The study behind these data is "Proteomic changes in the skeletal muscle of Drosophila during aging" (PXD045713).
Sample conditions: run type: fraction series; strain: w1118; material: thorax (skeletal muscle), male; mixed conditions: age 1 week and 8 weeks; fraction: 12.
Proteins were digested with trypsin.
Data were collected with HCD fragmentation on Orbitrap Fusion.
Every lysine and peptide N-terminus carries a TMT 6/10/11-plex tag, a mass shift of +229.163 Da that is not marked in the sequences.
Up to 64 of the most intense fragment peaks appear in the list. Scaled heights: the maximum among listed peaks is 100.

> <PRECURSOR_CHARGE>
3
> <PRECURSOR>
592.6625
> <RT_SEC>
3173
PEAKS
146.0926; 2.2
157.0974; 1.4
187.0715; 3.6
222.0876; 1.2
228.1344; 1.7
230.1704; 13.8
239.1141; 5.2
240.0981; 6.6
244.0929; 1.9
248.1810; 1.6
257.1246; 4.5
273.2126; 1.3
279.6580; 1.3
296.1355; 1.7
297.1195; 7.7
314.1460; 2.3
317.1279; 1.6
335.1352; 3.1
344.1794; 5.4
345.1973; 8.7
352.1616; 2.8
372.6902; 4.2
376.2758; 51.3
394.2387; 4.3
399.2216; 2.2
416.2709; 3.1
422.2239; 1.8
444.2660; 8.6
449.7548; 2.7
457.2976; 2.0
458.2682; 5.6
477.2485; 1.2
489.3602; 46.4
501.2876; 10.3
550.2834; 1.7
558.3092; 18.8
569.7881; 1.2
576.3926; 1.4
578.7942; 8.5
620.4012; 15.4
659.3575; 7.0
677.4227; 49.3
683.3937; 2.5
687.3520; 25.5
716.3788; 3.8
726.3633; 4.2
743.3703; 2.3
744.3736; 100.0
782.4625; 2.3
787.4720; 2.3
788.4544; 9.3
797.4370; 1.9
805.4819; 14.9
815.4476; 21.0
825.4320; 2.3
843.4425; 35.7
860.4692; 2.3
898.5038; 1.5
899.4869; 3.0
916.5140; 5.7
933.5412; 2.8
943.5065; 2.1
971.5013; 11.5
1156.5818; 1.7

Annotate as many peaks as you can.
- internal-VG, 157.0974
- internal-GE, 187.0715
- internal-VQ, 228.1344
- tag ion, 230.1704
- internal-GGE, 244.0929
- internal-QQ, 257.1246
- internal-QQG, 314.1460
- internal-QGM, 317.1279
- b1, 345.1973
- y1, 376.2758
- a2, 416.2709
- b2, 444.2660
- y2, 489.3602
- b3, 501.2876
- b4, 558.3092
- y3, 620.4012
- a5, 659.3575
- y4, 677.4227
- b5, 687.3520
- a6, 716.3788
- b6-18, 726.3633
- b6, 744.3736
- y5-17, 788.4544
- y5, 805.4819
- a7, 815.4476
- b7-18, 825.4320
- b7, 843.4425
- y6-17, 916.5140
- y6, 933.5412
- a8, 943.5065
- b8, 971.5013
- b10, 1156.5818

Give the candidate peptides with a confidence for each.
DVGGEGVQQGMLK, 0.99

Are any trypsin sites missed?
Missed sites: 0.

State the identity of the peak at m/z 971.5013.
m/z 971.5013 is identified as b8, representing the first 8 residues (DVGGEGVQ), charge 1+.